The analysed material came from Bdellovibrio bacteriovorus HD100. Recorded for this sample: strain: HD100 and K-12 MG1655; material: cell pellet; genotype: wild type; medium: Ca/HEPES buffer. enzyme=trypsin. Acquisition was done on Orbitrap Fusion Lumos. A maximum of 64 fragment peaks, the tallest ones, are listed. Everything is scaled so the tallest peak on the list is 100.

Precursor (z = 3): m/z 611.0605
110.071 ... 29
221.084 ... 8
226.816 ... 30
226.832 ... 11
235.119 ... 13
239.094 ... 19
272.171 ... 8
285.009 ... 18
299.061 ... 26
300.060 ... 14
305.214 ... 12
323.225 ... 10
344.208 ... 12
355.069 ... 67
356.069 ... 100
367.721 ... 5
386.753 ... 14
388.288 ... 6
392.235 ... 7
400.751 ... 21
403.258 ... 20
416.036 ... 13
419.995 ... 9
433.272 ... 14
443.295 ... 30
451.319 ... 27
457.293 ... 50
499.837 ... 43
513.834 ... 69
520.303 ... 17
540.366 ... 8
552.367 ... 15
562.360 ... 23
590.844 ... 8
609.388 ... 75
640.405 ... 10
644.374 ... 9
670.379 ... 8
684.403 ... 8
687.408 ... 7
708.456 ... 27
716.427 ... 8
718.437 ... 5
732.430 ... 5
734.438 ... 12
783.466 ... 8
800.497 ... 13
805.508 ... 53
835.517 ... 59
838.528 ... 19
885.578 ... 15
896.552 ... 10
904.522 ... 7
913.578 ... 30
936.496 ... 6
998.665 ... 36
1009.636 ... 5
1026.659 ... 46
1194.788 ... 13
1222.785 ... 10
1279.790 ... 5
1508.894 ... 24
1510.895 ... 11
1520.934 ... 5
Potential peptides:
- (tmtpro)-RPELLLPVGTK(tmtpro) (99%)
Chemical formula: C72[13C]14H149N17[15N]4O21; Bond coverage: 8 of 10; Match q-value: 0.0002; Protein match: Collagenase (AZI86_16570, A0A150WHQ4); Location: 8-18; Protein's organism: Bdellovibrio bacteriovorus; Stretches of unproven order: R1-E3
Annotation: tag ion (305.214), b3++ (344.208), b4-NH3++ (392.235), b4++ (400.751), y5++ (403.258), y1+ (451.319), b5++ (457.293), b6++ (513.834), y2+ (552.367), b7++ (562.360), y3+ (609.388), b9++ (640.405), b3-NH3+ (670.379), b3+ (687.408), y4+ (708.456), b4-NH3+ (783.466), b4+ (800.497), y5+ (805.508), a5+ (885.578), b5-NH3+ (896.552), b5+ (913.578), a6+ (998.665), b6-NH3+ (1009.636), b6+ (1026.659), a8+ (1194.788), b8+ (1222.785)